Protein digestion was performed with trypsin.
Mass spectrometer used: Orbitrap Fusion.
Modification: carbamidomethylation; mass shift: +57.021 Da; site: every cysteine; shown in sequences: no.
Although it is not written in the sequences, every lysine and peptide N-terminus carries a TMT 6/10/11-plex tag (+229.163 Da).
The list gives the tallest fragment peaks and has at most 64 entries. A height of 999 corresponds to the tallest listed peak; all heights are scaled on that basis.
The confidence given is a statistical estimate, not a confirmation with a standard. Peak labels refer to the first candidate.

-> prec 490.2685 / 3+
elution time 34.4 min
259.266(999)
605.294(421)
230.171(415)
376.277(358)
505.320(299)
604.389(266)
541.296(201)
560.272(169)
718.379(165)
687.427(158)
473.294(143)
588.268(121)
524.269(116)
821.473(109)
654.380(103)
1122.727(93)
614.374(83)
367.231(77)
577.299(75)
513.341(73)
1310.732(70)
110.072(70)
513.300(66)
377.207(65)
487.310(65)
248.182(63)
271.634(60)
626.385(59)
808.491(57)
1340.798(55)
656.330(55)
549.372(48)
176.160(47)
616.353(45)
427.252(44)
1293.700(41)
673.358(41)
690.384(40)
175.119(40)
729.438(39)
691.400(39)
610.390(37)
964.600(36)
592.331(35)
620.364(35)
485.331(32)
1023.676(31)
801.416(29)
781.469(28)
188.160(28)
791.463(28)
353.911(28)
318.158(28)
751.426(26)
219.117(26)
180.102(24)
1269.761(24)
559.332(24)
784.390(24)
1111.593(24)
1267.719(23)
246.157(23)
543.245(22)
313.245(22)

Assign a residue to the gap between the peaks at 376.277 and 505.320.
The match is glutamate (E): gap 129.043, residue mass 129.043.

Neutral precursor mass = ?
1467.784 Da, i.e. (m/z − 1.00728) × 3.

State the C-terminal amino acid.
K, that is, lysine.

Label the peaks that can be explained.
376.28 y(1)+ +K | 505.32 y(2)+ +E | 604.39 y(3)+ +V | 751.43 y(4)+ +M[+15.9949] | 377.21 b(1)+ +M[+15.9949] | 605.29 b(3)+ +NN | 718.38 b(4)+ +L | 487.31 y(2)-H2O+ | 687.43 y(4)-CH4SO+ | 427.25 b(2)-CH4SO+ | 541.30 b(3)-CH4SO+ | 588.27 b(3)-NH3+ | 654.38 b(4)-CH4SO+ | 801.42 b(5)-CH4SO+ | 577.30 a(3)+ | 690.38 a(4)+ | 230.17 whole tag

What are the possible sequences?
* M[+15.9949]NNLM[+15.9949]VEK - confident

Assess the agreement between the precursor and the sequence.
The calculated m/z comes out at 490.2683, for an error of +0.4 ppm.